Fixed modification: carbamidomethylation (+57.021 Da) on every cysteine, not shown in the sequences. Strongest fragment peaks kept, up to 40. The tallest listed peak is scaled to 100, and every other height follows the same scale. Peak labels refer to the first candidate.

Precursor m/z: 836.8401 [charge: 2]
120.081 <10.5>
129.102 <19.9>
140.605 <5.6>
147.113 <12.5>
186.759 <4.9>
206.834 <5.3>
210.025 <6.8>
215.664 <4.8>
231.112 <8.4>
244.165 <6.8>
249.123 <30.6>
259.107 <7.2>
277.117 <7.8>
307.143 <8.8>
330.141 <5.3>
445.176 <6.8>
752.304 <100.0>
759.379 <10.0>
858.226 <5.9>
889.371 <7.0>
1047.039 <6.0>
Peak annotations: 147.11 (y1), 307.14 (y2), 752.30 (y6), 889.37 (y7), 277.12 (b2), 129.10 (y1-H2O), 259.11 (b2-H2O), 330.14 (b3-H2O), 249.12 (a2), 120.08 (imm(F))
Putative IDs:
#1 EFADSAYHPSCTCK 90%
Modified residues: only the fixed ones
Formula: C70H101N19O25S2
Calculated monoisotopic mass: 1671.6657 Da
Precursor error: -0.1 ppm
Intensity explained: 75%
Bonds covered: 5 of 13
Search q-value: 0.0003
Protein: Glucose-methanol-choline oxidoreductase N-terminal domain-containing protein (NEMVEDRAFT_v1g112198, A7SBJ6)
Residues: 270-283
Taxon: Nematostella vectensis
Measured neutral mass: 1671.666 Da
Order taken from the database: E1-F2, A3-Y7, P9-T12

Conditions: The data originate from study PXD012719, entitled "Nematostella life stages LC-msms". Organism of origin: Nematostella vectensis. Digest: trypsin. Measured on Q Exactive. Peaks come from MaxQuant's processed lists, in which most multiply charged fragments are given as 1+.